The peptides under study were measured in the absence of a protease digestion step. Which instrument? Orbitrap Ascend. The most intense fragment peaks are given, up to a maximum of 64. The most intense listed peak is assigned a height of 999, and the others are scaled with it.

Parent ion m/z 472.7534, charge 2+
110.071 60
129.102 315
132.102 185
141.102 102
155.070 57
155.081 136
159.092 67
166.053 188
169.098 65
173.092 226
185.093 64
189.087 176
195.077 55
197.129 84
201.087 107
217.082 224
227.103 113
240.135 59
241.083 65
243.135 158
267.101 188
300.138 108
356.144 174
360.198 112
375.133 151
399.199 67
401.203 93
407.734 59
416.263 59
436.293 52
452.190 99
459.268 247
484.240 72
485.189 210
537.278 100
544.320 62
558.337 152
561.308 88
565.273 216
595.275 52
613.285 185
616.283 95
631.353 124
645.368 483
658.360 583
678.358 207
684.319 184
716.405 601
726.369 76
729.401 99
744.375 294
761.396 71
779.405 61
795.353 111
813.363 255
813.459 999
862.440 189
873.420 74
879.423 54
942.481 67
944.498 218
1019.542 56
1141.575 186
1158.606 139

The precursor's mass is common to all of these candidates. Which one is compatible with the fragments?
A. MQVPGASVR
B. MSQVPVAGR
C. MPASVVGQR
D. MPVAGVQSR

Selected: C, MPASVVGQR.

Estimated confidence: very strong
Assigned peaks:
y(3): 360.198
y(4): 459.268
y(5): 558.337
y(6): 645.368
y(7): 716.405
y(8): 813.459
b(3): 300.138
p: 944.498